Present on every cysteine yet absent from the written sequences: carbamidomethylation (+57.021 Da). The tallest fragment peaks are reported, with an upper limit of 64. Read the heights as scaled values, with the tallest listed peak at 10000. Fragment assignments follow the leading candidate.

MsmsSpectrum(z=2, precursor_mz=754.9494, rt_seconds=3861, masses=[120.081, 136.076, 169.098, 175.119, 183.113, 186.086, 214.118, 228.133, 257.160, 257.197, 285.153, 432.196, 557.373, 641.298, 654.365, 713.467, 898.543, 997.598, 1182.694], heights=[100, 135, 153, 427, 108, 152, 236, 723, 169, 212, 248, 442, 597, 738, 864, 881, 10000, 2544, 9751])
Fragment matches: 175.119 y1, 557.373 y5, 713.467 y7, 898.543 y9, 997.598 y10, 1182.694 y13, 228.133 b2, 257.160 y2-NH3, 186.086 GQ internal, 214.118 NV internal, 285.153 VGQ internal
Leading candidate: LNVGGAVGQGVLAVVR [fairly confident, 90%]
Mods: none; Mass error: +0.5 ppm; Share of listed intensity explained: 90%; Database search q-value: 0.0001; Precursor neutral mass: 1507.884 Da; Stretches of unproven order: L1-N2, G4-A6, G8-Q9, G10-V11, L12-V15

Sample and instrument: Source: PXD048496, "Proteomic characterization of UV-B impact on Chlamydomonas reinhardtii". Organism: Chlamydomonas reinhardtii. Conditions of this sample: material: cells, membrane-enriched pellet; treatment: UV-B; time: 16 h; medium: High Salt Medium. Protein cleavage by trypsin. Acquisition instrument: Q Exactive HF.